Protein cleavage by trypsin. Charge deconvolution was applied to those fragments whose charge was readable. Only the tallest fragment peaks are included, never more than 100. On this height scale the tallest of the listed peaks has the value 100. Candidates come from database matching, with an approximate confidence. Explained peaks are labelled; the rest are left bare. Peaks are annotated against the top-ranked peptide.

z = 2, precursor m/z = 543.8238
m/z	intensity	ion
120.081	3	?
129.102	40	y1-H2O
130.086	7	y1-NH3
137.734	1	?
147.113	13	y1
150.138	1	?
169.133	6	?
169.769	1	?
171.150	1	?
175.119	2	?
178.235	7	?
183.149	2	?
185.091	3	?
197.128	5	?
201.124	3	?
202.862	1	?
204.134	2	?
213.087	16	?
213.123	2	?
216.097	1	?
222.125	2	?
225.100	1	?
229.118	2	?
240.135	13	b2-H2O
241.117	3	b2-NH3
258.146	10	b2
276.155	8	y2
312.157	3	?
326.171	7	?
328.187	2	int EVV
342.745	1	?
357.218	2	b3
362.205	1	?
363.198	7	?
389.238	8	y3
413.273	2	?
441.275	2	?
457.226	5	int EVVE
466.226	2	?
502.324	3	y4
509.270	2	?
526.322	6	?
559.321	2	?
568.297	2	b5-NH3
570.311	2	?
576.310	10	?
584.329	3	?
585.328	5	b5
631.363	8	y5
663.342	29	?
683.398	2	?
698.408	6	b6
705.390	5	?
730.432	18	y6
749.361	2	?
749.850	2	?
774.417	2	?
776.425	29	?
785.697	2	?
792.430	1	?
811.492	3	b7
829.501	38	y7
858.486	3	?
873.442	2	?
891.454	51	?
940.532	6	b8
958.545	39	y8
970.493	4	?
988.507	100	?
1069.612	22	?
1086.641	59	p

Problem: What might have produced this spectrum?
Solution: KEVVEILEK [confident, 99%]

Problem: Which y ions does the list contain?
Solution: y1, y2, y3, y4, y5, y6, y7 and y8.

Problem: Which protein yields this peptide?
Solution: Nucleolar protein 16 (LOC113498348, A0A7E5W0M4, Trichoplusia ni), residues 101 to 109.